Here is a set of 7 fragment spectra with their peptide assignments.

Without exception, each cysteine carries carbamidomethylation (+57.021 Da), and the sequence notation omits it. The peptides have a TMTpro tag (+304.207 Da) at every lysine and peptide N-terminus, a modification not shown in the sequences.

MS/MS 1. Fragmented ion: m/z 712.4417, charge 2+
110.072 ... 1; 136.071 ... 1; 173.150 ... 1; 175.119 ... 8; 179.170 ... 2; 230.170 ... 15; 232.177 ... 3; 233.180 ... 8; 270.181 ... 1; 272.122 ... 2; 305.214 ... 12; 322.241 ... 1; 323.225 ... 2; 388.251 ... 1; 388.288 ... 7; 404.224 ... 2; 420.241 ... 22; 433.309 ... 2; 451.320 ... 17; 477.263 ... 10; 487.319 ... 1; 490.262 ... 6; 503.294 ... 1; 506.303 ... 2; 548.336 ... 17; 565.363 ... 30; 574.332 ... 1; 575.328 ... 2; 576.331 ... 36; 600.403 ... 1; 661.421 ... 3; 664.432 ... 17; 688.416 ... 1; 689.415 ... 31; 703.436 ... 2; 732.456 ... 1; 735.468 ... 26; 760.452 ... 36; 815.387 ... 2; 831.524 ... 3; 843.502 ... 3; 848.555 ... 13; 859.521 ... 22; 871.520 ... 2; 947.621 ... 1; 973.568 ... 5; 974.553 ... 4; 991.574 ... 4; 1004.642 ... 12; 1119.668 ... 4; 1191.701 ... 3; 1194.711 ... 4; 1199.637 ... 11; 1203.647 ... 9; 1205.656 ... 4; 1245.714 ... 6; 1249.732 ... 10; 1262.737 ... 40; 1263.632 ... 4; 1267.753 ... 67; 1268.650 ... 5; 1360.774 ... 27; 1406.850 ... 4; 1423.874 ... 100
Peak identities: 270.181 (internal GVI), 305.214 (intact tag), 420.241 (b1), 433.309 (y1-H2O), 451.320 (y1), 477.263 (b2), 548.336 (a3), 565.363 (y2), 576.331 (b3), 661.421 (a4), 664.432 (y3), 689.415 (b4), 703.436 (p-H2O++), 732.456 (a5), 735.468 (y4), 760.452 (b5), 831.524 (y5-NH3), 848.555 (y5), 859.521 (b6), 947.621 (y6), 973.568 (b7), 1004.642 (y7), 1423.874 (p)
Top hit: DGVIAVNK
Confidence: 99%
Alternative assignments: -
PTMs: only the fixed ones
From protein: Nidogen-2 (NID2, A0A9F2WB29)

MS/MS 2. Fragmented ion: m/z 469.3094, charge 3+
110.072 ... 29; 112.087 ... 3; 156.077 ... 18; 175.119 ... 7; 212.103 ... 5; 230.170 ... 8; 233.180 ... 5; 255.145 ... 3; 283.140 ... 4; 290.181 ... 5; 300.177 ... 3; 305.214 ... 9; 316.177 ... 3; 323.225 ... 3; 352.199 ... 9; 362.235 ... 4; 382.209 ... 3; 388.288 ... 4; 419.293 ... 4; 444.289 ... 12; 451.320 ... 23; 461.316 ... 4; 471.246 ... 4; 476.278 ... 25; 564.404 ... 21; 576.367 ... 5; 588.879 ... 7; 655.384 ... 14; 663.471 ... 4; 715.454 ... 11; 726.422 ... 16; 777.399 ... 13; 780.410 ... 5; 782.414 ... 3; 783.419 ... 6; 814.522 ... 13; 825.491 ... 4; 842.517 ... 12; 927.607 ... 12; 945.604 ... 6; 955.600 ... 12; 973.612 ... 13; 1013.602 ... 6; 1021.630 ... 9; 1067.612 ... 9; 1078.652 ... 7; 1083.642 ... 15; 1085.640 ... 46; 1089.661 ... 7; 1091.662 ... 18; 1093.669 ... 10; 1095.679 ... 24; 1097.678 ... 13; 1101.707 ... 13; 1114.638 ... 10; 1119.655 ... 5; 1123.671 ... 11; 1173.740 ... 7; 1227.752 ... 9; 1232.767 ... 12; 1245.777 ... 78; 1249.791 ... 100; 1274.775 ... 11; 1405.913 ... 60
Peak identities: 112.087 (imm(R-NH3)), 305.214 (intact tag), 451.320 (y1), 461.316 (b1), 564.404 (y2), 655.384 (b3-NH3), 663.471 (y3), 726.422 (b4-NH3), 814.522 (a5), 825.491 (b5-NH3), 842.517 (b5), 927.607 (a6), 945.604 (y6), 955.600 (b6), 1405.913 (p)
Top hit: RPNAVLK
Confidence: 90%
Alternative assignments: -
PTMs: only the fixed ones
From protein: non-specific serine/threonine protein kinase (MAPKAPK2, A0A9F2WEH1)

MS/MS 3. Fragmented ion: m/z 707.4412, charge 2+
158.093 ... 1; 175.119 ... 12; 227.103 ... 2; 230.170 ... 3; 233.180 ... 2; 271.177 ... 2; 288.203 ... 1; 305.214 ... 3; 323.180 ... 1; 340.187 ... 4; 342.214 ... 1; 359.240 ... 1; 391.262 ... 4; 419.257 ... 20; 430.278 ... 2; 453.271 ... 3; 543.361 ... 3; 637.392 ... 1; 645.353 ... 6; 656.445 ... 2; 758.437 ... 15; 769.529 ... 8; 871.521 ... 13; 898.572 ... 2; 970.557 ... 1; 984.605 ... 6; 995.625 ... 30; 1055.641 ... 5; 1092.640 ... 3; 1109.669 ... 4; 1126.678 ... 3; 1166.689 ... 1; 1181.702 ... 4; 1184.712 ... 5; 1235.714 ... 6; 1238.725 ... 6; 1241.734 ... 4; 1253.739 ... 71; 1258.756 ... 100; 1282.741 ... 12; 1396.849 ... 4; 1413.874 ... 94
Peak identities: 158.093 (y1-NH3), 175.119 (y1), 271.177 (y2-NH3), 288.203 (y2), 305.214 (intact tag), 340.187 (internal PEL), 342.214 (y3-NH3), 359.240 (y3), 391.262 (a1), 419.257 (b1), 430.278 (y4), 453.271 (internal PELI), 543.361 (y5), 637.392 (internal PELILA), 645.353 (b3), 656.445 (y6), 758.437 (b4), 769.529 (y7), 871.521 (b5), 898.572 (y8), 984.605 (b6), 995.625 (y9), 1055.641 (b7), 1126.678 (b8), 1413.874 (p)
Top hit: NPELILAAIR
Confidence: 99%
Alternative assignments: -
PTMs: only the fixed ones
From protein: Protein unc-45 homolog B (UNC45B, A0A9F2WF69)

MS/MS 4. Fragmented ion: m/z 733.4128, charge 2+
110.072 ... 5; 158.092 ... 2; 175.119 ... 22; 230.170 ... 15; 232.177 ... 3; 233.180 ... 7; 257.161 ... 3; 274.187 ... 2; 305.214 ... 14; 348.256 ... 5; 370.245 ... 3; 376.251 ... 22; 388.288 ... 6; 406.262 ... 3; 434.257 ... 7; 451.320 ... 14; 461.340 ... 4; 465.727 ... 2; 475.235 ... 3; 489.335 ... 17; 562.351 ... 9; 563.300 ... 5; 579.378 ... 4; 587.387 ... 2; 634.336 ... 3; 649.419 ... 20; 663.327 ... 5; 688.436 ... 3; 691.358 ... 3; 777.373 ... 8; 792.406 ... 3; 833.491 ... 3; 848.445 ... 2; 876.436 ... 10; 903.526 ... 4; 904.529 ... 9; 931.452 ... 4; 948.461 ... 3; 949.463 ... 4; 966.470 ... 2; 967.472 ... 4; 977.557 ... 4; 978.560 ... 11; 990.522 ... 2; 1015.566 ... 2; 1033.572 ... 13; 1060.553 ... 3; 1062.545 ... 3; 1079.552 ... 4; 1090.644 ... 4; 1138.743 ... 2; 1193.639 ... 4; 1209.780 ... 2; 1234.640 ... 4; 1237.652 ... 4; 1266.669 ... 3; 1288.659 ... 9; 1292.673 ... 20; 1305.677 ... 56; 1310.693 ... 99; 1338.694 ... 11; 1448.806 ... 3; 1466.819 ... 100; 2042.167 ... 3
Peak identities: 158.092 (y1-NH3), 175.119 (y1), 257.161 (y2-NH3), 274.187 (y2), 305.214 (intact tag), 370.245 (y3-NH3), 406.262 (a1), 434.257 (b1), 563.300 (b2), 587.387 (y5), 634.336 (b3), 688.436 (y6), 691.358 (b4), 903.526 (y9), 948.461 (b7-H2O), 966.470 (b7), 1079.552 (b8)
Top hit: EEAGSTSILVR
Confidence: 90%
Alternative assignments: -
PTMs: only the fixed ones
From protein: Beta-2-syntrophin isoform X1 (SNTB2, A0A9F5IQ10)

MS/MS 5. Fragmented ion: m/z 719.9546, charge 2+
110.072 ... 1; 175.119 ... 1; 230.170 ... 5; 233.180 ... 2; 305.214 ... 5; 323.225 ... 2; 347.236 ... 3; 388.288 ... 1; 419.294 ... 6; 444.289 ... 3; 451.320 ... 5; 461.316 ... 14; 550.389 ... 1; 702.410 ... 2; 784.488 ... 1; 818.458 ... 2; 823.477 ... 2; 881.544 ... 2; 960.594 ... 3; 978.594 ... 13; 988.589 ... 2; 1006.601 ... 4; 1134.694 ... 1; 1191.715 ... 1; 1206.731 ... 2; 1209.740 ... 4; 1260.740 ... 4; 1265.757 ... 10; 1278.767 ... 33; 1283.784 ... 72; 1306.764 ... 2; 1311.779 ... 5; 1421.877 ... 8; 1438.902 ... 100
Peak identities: 305.214 (intact tag), 451.320 (y1), 461.316 (b1), 550.389 (y2), 784.488 (y4), 881.544 (y5), 960.594 (a6), 978.594 (y6), 988.589 (b6), 1438.902 (p)
Top hit: RPPSFVK
Confidence: 90%
Alternative assignments: -
PTMs: only the fixed ones
From protein: Titin (TTN, A0A9F5I8Y1)

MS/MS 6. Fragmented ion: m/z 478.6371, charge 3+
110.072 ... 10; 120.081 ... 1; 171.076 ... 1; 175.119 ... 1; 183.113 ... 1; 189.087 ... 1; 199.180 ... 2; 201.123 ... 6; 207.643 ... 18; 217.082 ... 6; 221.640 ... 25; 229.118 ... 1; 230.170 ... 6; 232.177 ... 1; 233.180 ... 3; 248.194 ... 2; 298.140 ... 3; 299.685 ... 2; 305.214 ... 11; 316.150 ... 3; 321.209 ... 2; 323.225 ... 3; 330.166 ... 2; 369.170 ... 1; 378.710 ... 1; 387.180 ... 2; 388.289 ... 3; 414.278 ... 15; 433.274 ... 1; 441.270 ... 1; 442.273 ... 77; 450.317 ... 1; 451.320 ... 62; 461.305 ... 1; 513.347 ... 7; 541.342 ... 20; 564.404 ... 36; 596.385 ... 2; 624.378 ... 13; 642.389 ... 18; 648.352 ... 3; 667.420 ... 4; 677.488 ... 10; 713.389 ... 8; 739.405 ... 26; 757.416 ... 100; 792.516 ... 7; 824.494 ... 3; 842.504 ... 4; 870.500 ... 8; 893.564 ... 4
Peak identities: 110.072 (imm(H)), 183.113 (internal VT-H2O), 189.087 (internal TD-CO), 201.123 (internal VT), 217.082 (internal TD), 221.640 (b1++), 229.118 (internal DL), 298.140 (internal VTD-H2O), 305.214 (intact tag), 316.150 (internal VTD), 330.166 (internal TDL), 414.278 (a1), 442.273 (b1), 451.320 (y1), 513.347 (a2), 541.342 (b2), 564.404 (y2), 624.378 (b3-H2O), 642.389 (b3), 677.488 (y3), 739.405 (b4-H2O), 757.416 (b4), 792.516 (y4), 842.504 (a5), 870.500 (b5), 893.564 (y5)
Top hit: HVTDLLK
Confidence: 99%
Alternative assignments: -
PTMs: only the fixed ones
From protein: Nebulette isoform X1 (NEBL, A0A9F2NVJ8)

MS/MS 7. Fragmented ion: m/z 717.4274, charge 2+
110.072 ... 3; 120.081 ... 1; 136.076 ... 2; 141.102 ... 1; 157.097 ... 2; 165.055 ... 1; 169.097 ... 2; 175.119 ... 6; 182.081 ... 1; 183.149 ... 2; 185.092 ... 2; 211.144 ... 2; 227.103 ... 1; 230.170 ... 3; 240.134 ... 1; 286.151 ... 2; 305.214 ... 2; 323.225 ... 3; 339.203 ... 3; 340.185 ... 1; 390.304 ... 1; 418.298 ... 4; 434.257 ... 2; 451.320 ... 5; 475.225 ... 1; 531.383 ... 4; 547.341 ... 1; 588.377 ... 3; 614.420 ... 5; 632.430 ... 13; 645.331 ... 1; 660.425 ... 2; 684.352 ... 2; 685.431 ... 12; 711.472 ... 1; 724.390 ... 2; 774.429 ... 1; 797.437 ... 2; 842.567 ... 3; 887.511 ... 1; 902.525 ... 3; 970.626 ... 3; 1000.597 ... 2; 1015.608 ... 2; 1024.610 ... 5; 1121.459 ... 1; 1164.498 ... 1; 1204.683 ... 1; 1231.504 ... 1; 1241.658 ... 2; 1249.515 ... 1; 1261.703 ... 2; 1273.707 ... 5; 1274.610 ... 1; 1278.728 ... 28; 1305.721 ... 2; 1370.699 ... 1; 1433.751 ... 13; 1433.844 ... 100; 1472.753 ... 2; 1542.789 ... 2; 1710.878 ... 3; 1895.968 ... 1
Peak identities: 175.119 (y1), 305.214 (intact tag), 434.257 (b1), 547.341 (b2), 632.430 (a3), 660.425 (b3), 774.429 (y7), 887.511 (y8), 902.525 (b6), 1000.597 (y9), 1015.608 (b7), 1433.844 (p)
Top hit: ELLGQGLLMR
Confidence: 90%
Alternative assignments: -
PTMs: only the fixed ones
From protein: Eukaryotic translation initiation factor 3 subunit C (LOC103050361, A0A9F2KTP4)

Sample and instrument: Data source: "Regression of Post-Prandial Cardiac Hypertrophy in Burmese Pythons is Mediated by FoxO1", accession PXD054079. The sample was taken from Python bivittatus. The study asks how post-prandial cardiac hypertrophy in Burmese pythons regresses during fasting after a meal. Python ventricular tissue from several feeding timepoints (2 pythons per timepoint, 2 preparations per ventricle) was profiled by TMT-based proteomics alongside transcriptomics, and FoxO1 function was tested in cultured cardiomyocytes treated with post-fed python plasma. Enzyme used for proteolysis: trypsin. Instrument for these spectra: Q Exactive HF-X. Multiply charged fragments may be listed at their singly charged m/z, since the data were charge-deconvoluted.